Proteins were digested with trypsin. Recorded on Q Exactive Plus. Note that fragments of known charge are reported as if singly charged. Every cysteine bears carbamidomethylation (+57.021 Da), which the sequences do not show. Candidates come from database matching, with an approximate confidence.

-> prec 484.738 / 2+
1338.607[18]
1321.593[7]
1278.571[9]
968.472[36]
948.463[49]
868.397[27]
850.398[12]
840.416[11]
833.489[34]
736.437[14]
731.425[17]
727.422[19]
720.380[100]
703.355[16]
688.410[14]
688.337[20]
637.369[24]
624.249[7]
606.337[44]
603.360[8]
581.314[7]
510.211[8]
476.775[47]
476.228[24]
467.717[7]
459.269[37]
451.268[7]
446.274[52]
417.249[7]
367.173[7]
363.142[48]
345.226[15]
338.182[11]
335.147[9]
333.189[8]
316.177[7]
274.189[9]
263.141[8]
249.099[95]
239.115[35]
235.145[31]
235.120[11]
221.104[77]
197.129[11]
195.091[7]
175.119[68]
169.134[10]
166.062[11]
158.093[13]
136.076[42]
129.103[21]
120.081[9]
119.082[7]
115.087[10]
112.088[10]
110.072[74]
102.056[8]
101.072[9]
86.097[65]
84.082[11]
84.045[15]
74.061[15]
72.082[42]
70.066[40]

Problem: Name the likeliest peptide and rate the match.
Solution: (-17.03)-QHNFNAVR [0.99]

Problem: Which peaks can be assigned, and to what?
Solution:
- 72.082: imm. V
- 84.045: a1
- 101.072: imm. Q
- 110.072: imm. H
- 112.088: imm. R-NH3
- 120.081: imm. F
- 158.093: y1-NH3
- 175.119: y1
- 221.104: a2
- 249.099: b2
- 274.189: y2
- 335.147: a3
- 345.226: y3
- 363.142: b3
- 459.269: y4
- 476.228: p-NH3++
- 510.211: b4
- 606.337: y5
- 624.249: b5
- 703.355: y6-NH3
- 720.380: y6
- 840.416: y7-NH3
- 968.472: p

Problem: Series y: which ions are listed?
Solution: y1, y2, y3, y4, y5 and y6.

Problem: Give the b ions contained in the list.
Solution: b2, b3, b4 and b5.